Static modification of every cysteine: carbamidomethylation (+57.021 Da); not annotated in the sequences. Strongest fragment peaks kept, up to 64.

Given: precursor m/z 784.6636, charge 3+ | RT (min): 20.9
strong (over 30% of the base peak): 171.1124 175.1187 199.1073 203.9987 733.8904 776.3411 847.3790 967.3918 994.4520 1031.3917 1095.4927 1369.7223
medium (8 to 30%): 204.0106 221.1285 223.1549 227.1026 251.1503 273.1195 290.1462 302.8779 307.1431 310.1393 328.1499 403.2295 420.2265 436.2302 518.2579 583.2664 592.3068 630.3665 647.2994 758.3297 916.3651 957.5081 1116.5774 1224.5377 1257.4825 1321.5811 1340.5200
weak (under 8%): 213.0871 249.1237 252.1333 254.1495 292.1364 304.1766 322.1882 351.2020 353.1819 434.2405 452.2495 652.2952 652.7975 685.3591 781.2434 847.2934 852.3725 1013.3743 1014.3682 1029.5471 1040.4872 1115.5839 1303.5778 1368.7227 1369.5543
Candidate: HLANM(ox)M(ox)GEDPETFAEEDIDR, 99%
Modified residues: oxidation on M5 and oxidation on M6 | Elemental formula: C96H146N26O39S2 | Error: +0.3 ppm | Explained intensity: 59% | Bond coverage: 16 of 19 | Protein: Small ribosomal subunit protein uS9m (Mrps9, Q9D7N3) | Residues: 87-106 | Order taken from the database: H1-L2, M6-E8
Peak labels:
- y7, 847.38
- b9, 1031.39
- y8, 994.45
- y6, 776.34
- y9, 1095.49
- y1, 175.12
- b9-CH4SO, 967.39
- int(PET-H2O), 310.14
- y3, 403.23
- int(PET), 328.15
- y5, 647.30
- int(PE), 227.10
- y4, 518.26
- y11, 1321.58
- b8, 916.37
- b5, 583.27
- int(TF-CO), 221.13
- b2, 251.15
- y10, 1224.54
- b4, 436.23
- b12-H2O, 1340.52
- a2, 223.15
- y6-H2O, 758.33
- y2, 290.15
- y2-NH3, 273.12
- b11, 1257.48
- int(DP), 213.09
- b8-CH4SO, 852.37
- b3, 322.19
- y11-H2O, 1303.58
- y11-H2O++ 13C, 652.80
- int(TF), 249.12
- b3-H2O, 304.18
- y11-H2O++, 652.30
- b9-NH3, 1014.37
- b5++, 292.14
- b9-H2O, 1013.37
Another precursor seems to contribute: TPPGVSAPTEPLLCK (2+, m/z 783.91): b2 199.11, y2 307.14, b4 353.18, y3 420.23, b5 452.25, y5 630.37, y8 957.51, y10 1115.58, y13 1368.72

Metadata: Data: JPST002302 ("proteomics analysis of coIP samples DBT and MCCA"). Sampled organism(s): Mus musculus. Recorded for this sample: genotype: wild type; treatment: IgG control pull-down. The protease used was trypsin. The mass spectrometer used was Q Exactive, with HCD as the fragmentation method.